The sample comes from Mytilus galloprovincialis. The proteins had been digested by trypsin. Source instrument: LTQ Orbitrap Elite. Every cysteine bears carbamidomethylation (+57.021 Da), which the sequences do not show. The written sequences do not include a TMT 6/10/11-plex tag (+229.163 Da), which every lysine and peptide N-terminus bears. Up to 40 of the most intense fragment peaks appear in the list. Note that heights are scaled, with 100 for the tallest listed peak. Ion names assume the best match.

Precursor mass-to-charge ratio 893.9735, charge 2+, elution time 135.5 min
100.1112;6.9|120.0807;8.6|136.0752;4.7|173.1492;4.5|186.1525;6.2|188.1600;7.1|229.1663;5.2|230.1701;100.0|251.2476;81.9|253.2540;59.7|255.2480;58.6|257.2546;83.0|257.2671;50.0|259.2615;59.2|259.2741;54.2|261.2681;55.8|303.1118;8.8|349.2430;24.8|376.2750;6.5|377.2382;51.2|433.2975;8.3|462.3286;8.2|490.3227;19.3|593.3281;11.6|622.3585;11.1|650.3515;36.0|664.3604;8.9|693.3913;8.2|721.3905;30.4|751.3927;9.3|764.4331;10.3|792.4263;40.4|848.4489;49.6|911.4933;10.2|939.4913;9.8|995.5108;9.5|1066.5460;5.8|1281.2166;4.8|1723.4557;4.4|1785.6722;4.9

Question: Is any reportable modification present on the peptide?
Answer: No reportable modification.

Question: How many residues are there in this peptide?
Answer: 12 residues.

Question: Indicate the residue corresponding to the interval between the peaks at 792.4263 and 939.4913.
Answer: Gap: 147.0650 | Match: phenylalanine (F) | Residue mass: 147.0684

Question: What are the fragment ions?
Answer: immonium F 120.0807, intact tag 230.1701, internal CAA 303.1118, a1 349.2430, y1 376.2750, b1 377.2382, y2 433.2975, a2 462.3286, b2 490.3227, y3 593.3281, a3 622.3585, b3 650.3515, y4 664.3604, a4 693.3913, b4 721.3905, y5 751.3927, a5 764.4331, b5 792.4263, y6 848.4489, a6 911.4933, b6 939.4913, y7 995.5108, y8 1066.5460

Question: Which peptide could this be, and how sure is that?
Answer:
1. FICAAFPSACGK, probability 0.99

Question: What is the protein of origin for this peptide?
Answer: phosphoenolpyruvate carboxykinase (GTP) (MGAL_10B018446, A0A8B6CG53), residues 302 to 313.

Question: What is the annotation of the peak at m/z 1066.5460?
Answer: m/z 1066.5460, ion y8, the last 8 residues (AFPSACGK), charge 1+.

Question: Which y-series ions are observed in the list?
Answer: y1, y2, y3, y4, y5, y6, y7 and y8.